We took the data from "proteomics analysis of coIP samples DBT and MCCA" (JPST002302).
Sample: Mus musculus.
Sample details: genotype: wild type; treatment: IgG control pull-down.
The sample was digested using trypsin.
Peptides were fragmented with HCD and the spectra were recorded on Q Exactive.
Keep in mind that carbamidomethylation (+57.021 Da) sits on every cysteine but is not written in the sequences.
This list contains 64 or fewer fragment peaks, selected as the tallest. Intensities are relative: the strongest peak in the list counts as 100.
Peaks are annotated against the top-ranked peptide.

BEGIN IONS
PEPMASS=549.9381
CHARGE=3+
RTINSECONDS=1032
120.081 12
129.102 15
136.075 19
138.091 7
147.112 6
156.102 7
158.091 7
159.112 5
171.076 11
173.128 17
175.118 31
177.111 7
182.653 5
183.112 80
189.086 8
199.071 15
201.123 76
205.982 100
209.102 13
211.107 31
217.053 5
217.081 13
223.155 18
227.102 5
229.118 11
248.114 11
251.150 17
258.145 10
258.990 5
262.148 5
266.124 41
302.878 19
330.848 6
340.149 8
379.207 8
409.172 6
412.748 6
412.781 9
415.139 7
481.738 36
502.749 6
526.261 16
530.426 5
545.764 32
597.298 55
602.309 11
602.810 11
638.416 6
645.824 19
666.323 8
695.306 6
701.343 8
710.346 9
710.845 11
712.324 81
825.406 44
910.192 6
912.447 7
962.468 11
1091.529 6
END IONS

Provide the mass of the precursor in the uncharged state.
1646.792 Da, i.e. (m/z − 1.00728) × 3.

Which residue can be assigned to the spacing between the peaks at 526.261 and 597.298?
It works out to 71.037, which fits alanine (A) (residue mass 71.037).

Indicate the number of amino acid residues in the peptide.
Number of residues: 15.

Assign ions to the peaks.
712.324 → y6
201.123 → a2
597.298 → y5
825.406 → y7
266.124 → int GAH
481.738 → y8++
545.764 → y10++
211.107 → b2-H2O
175.118 → y1
645.824 → y12++
136.075 → imm Y
223.155 → int HL-CO
251.150 → int HL
526.261 → y4
199.071 → int ES-H2O
209.102 → int AH
217.081 → int ES
602.810 → y11++ iso1
962.468 → y8
602.309 → y11++
229.118 → b2
710.845 → y13++ iso1
171.076 → int ST-H2O
258.145 → int SIG
710.346 → y13++
189.086 → int ST
340.149 → b3-H2O
701.343 → y13-H2O++
379.207 → int IGAH
158.091 → y1-NH3

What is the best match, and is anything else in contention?
EVESIGAHLN[+0.9840]AYSTR (secure, 99%)

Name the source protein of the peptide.
Cytochrome b-c1 complex subunit 1, mitochondrial (Uqcrc1, Q9CZ13), residues 112 to 126.

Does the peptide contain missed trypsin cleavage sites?
None present.

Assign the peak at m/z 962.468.
Identity of m/z 962.468: y8 - the last 8 residues (HLNAYSTR), charge 1+.